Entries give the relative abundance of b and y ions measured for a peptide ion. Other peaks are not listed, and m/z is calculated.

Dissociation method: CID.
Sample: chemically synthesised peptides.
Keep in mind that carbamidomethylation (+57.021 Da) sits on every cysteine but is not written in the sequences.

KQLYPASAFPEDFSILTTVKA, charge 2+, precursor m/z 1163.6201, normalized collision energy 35
370.245 3 b3
418.266 2 y4
519.314 6 y5
533.308 34 b4
616.819 1 b11 2+
630.361 1 b5
632.398 8 y6
660.856 1 y12 2+
701.398 7 b6
734.390 1 y13 2+
745.482 4 y7
747.867 2 b13 2+
788.430 7 b7
791.383 2 b14 2+
832.514 6 y8
847.925 5 b15 2+
859.467 22 b8
897.470 7 y17 2+
904.467 4 b16 2+
954.991 2 b17 2+
979.001 12 y18 2+
979.582 33 y9
1005.515 6 b18 2+
1006.536 54 b9
1055.049 4 b19 2+
1094.609 6 y10
1099.573 7 y20 2+
1103.588 4 b10
1119.096 3 b20 2+
1223.652 3 y11
1232.631 7 b11
1320.705 79 y12
1347.658 25 b12
1467.773 38 y13
1494.726 5 b13
1538.810 16 y14
1581.758 4 b14
1625.842 14 y15
1694.842 11 b15
1696.879 6 y16
1793.932 100 y17
1807.927 11 b16
1908.974 6 b17
1956.995 10 y18

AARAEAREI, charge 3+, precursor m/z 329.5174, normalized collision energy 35
132.102 2 y1
143.081 6 b2
150.095 1 b3 2+
185.614 2 b4 2+
244.645 3 y4 2+
250.135 12 b5 2+
285.653 8 b6 2+
299.183 6 b3
363.704 3 b7 2+
370.220 2 b4
417.246 6 y3
422.735 52 y7 2+
428.225 24 b8 2+
458.254 100 y8 2+
488.283 19 y4
499.262 3 b5

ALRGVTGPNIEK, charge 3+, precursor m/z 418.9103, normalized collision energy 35
147.113 8 y1
185.128 3 b2
249.163 12 b5 2+
276.155 12 y2
299.687 31 b6 2+
300.671 80 y5 2+
328.198 38 b7 2+
329.182 75 y6 2+
341.230 3 b3
376.724 3 b8 2+
379.706 100 y7 2+
389.239 8 y3
398.251 11 b4
433.746 5 b9 2+
490.288 8 b10 2+
497.319 55 b5
503.282 9 y4
535.801 16 y10 2+
554.809 41 b11 2+
592.343 5 y11 2+
598.367 28 b6
600.335 75 y5
655.389 30 b7
657.357 61 y6
758.404 22 y7

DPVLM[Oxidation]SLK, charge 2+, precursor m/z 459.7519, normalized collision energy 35
147.113 5 y1
213.087 15 b2
260.197 5 y2
304.178 2 y5 2+
312.155 47 b3
347.229 13 y3
353.712 26 y6 2+
402.238 39 y7 2+
425.239 24 b4
494.264 43 y4
572.275 10 b5
607.348 100 y5
659.307 4 b6
706.417 49 y6
772.391 10 b7

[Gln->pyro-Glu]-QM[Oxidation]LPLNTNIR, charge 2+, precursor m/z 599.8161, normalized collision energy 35
175.119 3 y1
259.075 22 b2
288.203 4 y2
372.159 42 b3
402.246 12 y3
414.240 67 y7 2+
469.212 7 b4
470.782 15 y8 2+
503.294 27 y4
582.296 35 b5
617.337 28 y5
696.339 10 b6
730.421 4 y6
797.386 11 b7
827.473 100 y7
911.429 2 b8
940.557 1 y8
1024.513 12 b9

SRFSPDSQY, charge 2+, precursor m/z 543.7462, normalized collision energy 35
182.081 30 y1
239.624 1 b4 2+
244.140 10 b2
310.140 10 y2
389.180 15 b7 2+
391.209 5 b3
397.172 14 y3
453.209 89 b8 2+
478.241 87 b4
500.230 3 y8 2+
512.199 9 y4
575.294 2 b5
609.251 40 y5
690.321 28 b6
696.284 4 y6
777.353 26 b7
843.352 10 y7
905.411 100 b8